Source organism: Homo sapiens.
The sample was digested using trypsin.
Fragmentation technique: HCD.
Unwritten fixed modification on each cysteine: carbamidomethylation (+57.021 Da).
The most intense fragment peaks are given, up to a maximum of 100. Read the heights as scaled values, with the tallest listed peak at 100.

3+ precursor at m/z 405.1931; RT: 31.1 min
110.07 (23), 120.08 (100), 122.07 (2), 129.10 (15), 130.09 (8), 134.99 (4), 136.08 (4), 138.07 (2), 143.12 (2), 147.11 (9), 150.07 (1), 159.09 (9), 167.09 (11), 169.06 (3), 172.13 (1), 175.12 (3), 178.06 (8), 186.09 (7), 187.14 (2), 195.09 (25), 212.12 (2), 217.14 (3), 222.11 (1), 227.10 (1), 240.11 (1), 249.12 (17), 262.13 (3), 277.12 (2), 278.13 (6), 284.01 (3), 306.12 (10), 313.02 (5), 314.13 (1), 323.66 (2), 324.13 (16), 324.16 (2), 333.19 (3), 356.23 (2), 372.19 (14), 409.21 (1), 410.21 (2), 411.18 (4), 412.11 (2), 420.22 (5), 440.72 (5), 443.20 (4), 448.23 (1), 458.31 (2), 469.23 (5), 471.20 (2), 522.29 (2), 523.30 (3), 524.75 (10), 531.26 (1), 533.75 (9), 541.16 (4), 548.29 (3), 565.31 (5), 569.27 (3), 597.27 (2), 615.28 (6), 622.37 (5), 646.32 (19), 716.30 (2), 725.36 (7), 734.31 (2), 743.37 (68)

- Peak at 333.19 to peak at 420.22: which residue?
  They sit 87.03 apart, and that matches serine (S) (residue mass 87.03).

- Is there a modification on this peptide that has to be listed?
  No modifications to list.

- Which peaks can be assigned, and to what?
  110.07 immonium H, 120.08 immonium F, 129.10 y1-H2O, 130.09 y1-NH3, 147.11 y1, 159.09 immonium W, 167.09 int. GH-CO, 195.09 int. GH, 227.10 int. PE, 249.12 a2, 277.12 b2, 306.12 int. EGH-H2O, 314.13 int. PES, 323.66 y5++, 324.13 int. EGH, 324.16 int. PPE, 333.19 y2, 372.19 y6++, 420.22 y3, 440.72 y7++, 443.20 a4, 469.23 y8++, 471.20 b4, 524.75 y9-H2O++, 531.26 y4-H2O, 533.75 y9++, 597.27 int. PPESW, 646.32 y5, 725.36 y6-H2O, 743.37 y6

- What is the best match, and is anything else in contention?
  FEGHPPESWK
Match confidence: 99%
Close rivals: none

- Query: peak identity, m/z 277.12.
  m/z 277.12 is b2: the first 2 residues (FE), charge 1+.